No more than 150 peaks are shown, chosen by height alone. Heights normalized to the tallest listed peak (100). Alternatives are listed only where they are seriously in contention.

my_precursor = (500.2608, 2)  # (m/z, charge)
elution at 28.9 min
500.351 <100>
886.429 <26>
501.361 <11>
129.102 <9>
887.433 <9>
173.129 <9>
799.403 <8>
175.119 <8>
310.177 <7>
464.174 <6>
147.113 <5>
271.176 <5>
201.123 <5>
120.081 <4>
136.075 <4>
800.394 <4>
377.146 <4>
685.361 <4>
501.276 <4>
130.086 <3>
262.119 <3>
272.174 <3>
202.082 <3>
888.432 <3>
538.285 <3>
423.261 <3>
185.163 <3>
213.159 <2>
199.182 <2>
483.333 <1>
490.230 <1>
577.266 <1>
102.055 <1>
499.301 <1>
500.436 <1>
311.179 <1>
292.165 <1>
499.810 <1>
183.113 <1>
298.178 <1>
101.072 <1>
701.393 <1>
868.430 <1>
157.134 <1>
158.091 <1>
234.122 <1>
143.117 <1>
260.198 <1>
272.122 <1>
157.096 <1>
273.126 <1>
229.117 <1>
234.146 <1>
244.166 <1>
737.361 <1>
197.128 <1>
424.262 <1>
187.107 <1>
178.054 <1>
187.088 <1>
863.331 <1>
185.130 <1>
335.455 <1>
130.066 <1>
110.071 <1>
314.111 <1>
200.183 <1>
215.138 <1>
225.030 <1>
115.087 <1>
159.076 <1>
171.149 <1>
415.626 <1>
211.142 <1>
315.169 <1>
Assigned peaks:
147.113,y1
310.177,y2
423.261,y3
538.285,y4
685.361,y5
799.403,y6
886.429,y7
201.123,b2
315.169,b3
577.266,b5
129.102,y1-H2O
130.086,y1-NH3
292.165,y2-H2O
868.430,y7-H2O
183.113,b2-H2O
173.129,a2
202.082,int(SN)
229.117,int(DI)
262.119,int(NF)
377.146,int(NFD)
490.230,int(NFDI)
120.081,imm F
136.075,imm Y
311.179,y2 13C
424.262,y3 13C
887.433,y7 13C
888.432,y7 13C2
Interpretation: ISNFDIYK (99%)
Modifications: none | Chemical formula: C47H70N10O14 | Intensity explained: 41% | Cleavages seen: 7 of 7 | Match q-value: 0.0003 | Protein's organism: Bacillus subtilis | Observed mass: 998.507 Da | Residues the ladder does not order: none

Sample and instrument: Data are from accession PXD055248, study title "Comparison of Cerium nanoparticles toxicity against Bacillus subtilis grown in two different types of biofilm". Material from Bacillus subtilis was analysed. Sample details: strain: NCIB3610. The protein sample was treated with trypsin for digestion. Data acquired on Q Exactive.